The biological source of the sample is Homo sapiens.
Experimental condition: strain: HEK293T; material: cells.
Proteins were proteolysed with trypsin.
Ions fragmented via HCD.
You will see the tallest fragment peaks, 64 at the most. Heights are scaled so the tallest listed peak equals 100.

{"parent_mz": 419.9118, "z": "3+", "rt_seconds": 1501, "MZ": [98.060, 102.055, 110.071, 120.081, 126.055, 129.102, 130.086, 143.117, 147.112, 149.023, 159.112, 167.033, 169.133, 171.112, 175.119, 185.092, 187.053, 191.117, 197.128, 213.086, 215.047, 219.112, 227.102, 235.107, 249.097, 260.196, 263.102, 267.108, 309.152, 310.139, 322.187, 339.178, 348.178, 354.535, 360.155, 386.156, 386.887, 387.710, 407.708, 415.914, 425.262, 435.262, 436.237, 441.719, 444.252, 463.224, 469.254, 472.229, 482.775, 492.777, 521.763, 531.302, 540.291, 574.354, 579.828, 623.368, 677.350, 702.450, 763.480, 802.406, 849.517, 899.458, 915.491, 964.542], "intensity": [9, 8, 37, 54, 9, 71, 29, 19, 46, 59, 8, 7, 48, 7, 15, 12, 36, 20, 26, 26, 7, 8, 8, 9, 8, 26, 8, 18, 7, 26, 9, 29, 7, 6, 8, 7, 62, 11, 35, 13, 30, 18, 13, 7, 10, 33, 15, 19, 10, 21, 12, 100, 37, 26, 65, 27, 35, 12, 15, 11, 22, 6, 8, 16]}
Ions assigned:
* 120.081 = Imm-F
* 129.102 = y(1)-H2O
* 130.086 = y(1)-NH3
* 147.112 = y(1)
* 169.133 = a(2)
* 197.128 = b(2)
* 260.196 = y(2)
* 310.139 = internal-PPD
* 322.187 = y(8)+++
* 354.535 = y(9)+++
* 360.155 = internal-PDF
* 386.887 = y(10)+++
* 425.262 = y(7)++
* 482.775 = y(8)++
* 531.302 = y(9)++
* 574.354 = y(5)
* 579.828 = y(10)++
* 702.450 = y(6)
* 849.517 = y(7)
* 964.542 = y(8)
Candidates:
1. VPPDFKSNILK - 99%
Molecular formula: C59H96N14O16
Monoisotopic mass: 1256.7129 Da
Precursor mass error: +0.6 ppm
Share of listed intensity explained: 49%
Protein: Band 4.1-like protein 5 (EPB41L5, Q9HCM4)
Location: 558-568
Protein's organism: Homo sapiens
Residues whose order the peaks leave open: S7-I9